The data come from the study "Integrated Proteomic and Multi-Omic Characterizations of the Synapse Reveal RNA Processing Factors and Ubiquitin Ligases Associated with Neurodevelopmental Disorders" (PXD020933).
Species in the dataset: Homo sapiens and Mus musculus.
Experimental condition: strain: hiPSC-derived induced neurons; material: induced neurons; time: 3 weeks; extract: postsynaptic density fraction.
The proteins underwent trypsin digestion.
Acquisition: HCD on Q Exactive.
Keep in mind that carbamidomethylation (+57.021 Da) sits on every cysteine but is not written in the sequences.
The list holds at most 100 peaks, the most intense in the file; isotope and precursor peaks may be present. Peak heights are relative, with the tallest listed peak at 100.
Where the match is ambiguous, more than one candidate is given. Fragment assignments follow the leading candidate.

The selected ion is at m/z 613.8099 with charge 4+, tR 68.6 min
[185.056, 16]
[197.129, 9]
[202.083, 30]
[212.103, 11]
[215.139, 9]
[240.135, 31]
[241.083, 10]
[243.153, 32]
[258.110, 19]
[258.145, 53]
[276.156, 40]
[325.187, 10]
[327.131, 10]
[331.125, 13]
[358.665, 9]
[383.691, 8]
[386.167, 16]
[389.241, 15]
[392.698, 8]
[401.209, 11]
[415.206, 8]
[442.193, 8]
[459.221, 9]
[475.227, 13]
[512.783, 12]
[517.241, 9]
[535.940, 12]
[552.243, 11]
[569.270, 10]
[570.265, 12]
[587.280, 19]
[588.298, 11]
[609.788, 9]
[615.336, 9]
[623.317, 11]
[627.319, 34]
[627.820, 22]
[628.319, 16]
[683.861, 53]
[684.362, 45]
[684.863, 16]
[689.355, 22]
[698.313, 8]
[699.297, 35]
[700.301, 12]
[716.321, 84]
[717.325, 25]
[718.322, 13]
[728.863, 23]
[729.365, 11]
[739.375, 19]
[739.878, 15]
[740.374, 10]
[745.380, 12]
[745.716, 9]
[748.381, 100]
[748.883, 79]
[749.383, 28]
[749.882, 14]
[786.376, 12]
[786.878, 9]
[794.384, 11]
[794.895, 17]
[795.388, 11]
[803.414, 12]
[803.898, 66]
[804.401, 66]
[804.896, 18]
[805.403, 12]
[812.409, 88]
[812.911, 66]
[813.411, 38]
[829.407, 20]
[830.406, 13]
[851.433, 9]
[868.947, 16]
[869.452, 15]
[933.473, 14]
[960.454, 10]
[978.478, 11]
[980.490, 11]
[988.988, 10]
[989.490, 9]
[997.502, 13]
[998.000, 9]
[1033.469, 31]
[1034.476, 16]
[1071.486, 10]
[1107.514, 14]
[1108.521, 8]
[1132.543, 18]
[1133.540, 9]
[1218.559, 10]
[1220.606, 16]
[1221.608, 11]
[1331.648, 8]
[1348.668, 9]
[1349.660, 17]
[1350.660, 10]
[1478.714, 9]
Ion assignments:
- y2 +EK, 276.156
- y3 +I, 389.241
- y8++, 512.783
- y10++ +ND, 627.319
- y11++ +L, 683.861
- y12++ +E, 748.381
- y13++ +Q, 812.409
- y14++ +L, 868.947
- y15++ +E, 933.473
- y16++ +Q, 997.502
- b2 +SN, 202.083
- b3 +E, 331.125
- b4 +K, 459.221
- b5 +Q, 587.280
- b6 +E, 716.321
- b6++, 358.665
- b7 +L, 829.407
- b7++, 415.206
- y2-H2O, 258.145
- y7-NH3, 851.433
- y12-H2O++, 739.375
- y13-H2O++, 803.414
- y13-NH3++, 803.898
- y16-NH3++, 988.988
- b2-NH3, 185.056
- b4-NH3, 442.193
- b5-H2O, 569.270
- b6-H2O, 698.313
- b6-NH3, 699.297
- int(QE), 258.110
- y10++ isotope, 627.820
- y10++ 2nd isotope, 628.319
- y11++ isotope, 684.362
- y11++ 2nd isotope, 684.863
- b6-NH3 isotope, 700.301
- b6 isotope, 717.325
- b6 2nd isotope, 718.322
- y12-H2O++ isotope, 739.878
- y12-H2O++ 2nd isotope, 740.374
- y12++ isotope, 748.883
- y12++ 2nd isotope, 749.383
- y12++ 3rd isotope, 749.882
- y13-NH3++ isotope, 804.401
- y13-NH3++ 2nd isotope, 804.896
- y13-NH3++ 3rd isotope, 805.403
- y13++ isotope, 812.911
- y13++ 2nd isotope, 813.411
- b7 isotope, 830.406
- y14++ isotope, 869.452
- y16-NH3++ isotope, 989.490
- y16++ isotope, 998.000
Plausible peptides:
1. SNEKQELQELNDRFANFIEK | 0.99
Error: +3.0 ppm
Explained intensity: 69%
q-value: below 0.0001
Observed mass: 2451.210 Da